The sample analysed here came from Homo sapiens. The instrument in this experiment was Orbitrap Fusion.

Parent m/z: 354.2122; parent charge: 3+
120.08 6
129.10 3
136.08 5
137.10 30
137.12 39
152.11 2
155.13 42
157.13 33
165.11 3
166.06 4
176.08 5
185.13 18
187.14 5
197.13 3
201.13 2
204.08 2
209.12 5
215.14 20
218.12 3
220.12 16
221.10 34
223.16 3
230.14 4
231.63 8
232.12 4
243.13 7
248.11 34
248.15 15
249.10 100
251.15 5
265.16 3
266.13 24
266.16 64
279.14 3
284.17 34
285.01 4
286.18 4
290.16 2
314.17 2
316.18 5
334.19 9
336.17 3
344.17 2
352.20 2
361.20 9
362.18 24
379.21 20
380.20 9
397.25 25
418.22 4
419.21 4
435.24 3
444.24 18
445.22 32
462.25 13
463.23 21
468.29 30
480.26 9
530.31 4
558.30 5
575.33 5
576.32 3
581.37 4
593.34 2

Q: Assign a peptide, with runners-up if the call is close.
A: QHITLALEK(+8)
Reliability: 0.99

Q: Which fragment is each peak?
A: 137.12 y1-H2O, 155.13 y1, 157.13 int(LA-CO), 185.13 int(LA), 187.14 int(IT-CO), 197.13 int(IT-H2O), 215.14 int(IT), 223.16 int(HI-CO), 231.63 b4-H2O++, 232.12 b4-NH3++, 243.13 int(LE), 248.11 b2-H2O, 249.10 b2-NH3, 251.15 int(HI), 266.13 b2, 266.16 y2-H2O, 284.17 y2, 286.18 int(TLA), 314.17 int(ALE), 334.19 int(HIT-H2O), 352.20 int(HIT), 361.20 b3-H2O, 362.18 b3-NH3, 379.21 b3, 397.25 y3, 462.25 b4-H2O, 463.23 b4-NH3, 468.29 y4, 480.26 b4, 575.33 b5-H2O, 576.32 b5-NH3, 581.37 y5, 593.34 b5

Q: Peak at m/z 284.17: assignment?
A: The ion at m/z 284.17 is y2, corresponding to the last 2 residues (EK), charge 1+.

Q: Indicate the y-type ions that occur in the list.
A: y1, y2, y3, y4 and y5.